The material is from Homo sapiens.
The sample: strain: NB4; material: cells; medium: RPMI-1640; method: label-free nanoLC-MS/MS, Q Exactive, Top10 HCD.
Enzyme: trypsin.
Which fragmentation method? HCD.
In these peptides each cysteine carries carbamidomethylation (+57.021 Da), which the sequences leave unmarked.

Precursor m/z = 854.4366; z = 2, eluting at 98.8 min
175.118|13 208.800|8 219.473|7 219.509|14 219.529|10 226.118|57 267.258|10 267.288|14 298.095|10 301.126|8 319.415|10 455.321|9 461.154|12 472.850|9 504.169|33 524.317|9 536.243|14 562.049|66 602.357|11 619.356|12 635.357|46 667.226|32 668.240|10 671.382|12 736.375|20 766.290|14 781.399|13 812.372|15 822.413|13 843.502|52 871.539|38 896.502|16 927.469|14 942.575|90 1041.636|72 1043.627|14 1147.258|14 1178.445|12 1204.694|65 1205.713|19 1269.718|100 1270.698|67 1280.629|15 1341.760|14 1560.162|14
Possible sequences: {"[Carbamyl]-YCHYVAGLVGIGLSR": 0.99}
Elemental formula: C76H118N22O21S
Explained intensity: 36%
Bond coverage: 7 of 14
Protein's organism: Homo sapiens
Precursor neutral mass: 1706.859 Da
Ion assignments: 175.12 y1 | 461.15 internal CHY | 504.17 b3 | 602.36 y6 | 667.23 b4 | 671.38 y13²⁺ | 766.29 b5 | 871.54 y9 | 942.58 y10 | 1041.64 y11 | 1204.69 y12 | 1341.76 y13